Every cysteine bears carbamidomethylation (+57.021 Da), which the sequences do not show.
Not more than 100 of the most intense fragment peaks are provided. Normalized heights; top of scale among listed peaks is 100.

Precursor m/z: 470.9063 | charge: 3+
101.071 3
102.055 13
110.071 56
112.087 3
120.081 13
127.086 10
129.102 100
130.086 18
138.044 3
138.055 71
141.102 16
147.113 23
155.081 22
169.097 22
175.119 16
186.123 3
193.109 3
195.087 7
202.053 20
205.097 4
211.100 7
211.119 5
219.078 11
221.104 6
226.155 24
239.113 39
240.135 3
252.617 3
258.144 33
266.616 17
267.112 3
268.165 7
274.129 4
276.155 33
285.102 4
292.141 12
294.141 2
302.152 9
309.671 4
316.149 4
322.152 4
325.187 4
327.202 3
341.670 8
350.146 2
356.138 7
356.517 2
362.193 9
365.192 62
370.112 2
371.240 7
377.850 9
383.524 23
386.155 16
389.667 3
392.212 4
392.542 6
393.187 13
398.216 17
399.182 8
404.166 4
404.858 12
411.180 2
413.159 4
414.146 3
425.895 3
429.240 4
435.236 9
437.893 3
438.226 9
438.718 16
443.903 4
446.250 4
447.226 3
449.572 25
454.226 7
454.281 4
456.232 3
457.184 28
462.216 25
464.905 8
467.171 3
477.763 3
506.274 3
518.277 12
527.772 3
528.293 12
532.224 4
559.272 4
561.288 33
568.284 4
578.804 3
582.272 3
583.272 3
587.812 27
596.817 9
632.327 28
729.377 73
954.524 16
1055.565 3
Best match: AM[+15.9949]HTPKPAVGEEK
Confidence: 99%
Chemical formula: C60H99N17O20S | Calculated monoisotopic mass: 1409.6973 Da | Precursor mass error: -0.2 ppm | Explained intensity: 68% | Bond coverage: 11 of 12 | Protein match: Proliferation marker protein Ki-67 (MKI67, P46013) | Position in protein: 1781-1793 | Taxon: Homo sapiens | Observed mass: 1409.697 Da | Order taken from the database: G10-E11
Annotated peaks:
- 147.113: y1
- 276.155: y2
- 462.216: y4
- 561.288: y5
- 632.327: y6
- 729.377: y7
- 365.192: y7 2+
- 429.240: y8 2+
- 954.524: y9
- 477.763: y9 2+
- 1055.565: y10
- 528.293: y10 2+
- 596.817: y11 2+
- 398.216: y11 3+
- 447.226: y12 3+
- 219.078: b2
- 356.138: b3
- 457.184: b4
- 341.670: b6 2+
- 568.284: b11 2+
- 129.102: y1-H2O
- 130.086: y1-NH3
- 258.144: y2-H2O
- 587.812: y11-H2O 2+
- 155.081: b2-CH4SO
- 292.141: b3-CH4SO
- 393.187: b4-CH4SO
- 559.272: b11-H2O 2+
- 449.572: precursor-CH4SO 3+
- 464.905: precursor-H2O 3+
- 141.102: int(PA-CO)
- 169.097: int(PA)
- 211.119: int(HT-CO)
- 221.104: int(HT-H2O)
- 226.155: int(PK)
- 239.113: int(HT)
- 268.165: int(PAV)
- 285.102: int(M[+15.9949]H)
- 325.187: int(PAVG)
- 327.202: int(TPK)
- 454.226: int(PAVGE)
- 583.272: int(PAVGEE)
- 102.055: imm(E)
- 110.071: imm(H)

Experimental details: The sample was sourced from Homo sapiens. Experimental condition: method: label-free. Protease: trypsin. Which fragmentation method? HCD.